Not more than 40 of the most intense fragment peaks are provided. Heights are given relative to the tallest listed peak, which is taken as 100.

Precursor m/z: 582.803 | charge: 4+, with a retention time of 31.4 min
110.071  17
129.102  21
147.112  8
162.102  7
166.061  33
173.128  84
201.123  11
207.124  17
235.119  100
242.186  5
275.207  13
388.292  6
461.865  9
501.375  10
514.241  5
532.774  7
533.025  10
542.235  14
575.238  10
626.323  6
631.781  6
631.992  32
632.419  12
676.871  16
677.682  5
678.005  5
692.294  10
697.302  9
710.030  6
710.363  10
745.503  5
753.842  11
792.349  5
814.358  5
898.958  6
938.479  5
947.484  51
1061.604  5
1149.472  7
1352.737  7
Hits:
#1 SIPHPGYSHPGHSNNLM[Oxidation]LIKL - 0.90
Mods: oxidation on M17; Calculated mass: 2327.1845 Da; Matched intensity: 67%
Peak labels: 110.07 is immonium H; 173.13 is a2+; 201.12 is b2+; 207.12 is int. PH-CO; 235.12 is int. PH; 242.19 is y2-H2O+; 532.77 is y19++++; 533.03 is y19++++ isotope; 542.24 is int. PGYSH; 631.99 is y17+++; 676.87 is y12++; 677.68 is y18+++; 710.03 is y19+++; 710.36 is y19+++ isotope; 898.96 is y16++; 938.48 is y17-H2O++; 947.48 is y17++; 1061.60 is y9+; 1352.74 is y12+

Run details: The sample material stems from Homo sapiens. Ion dissociation was performed by HCD.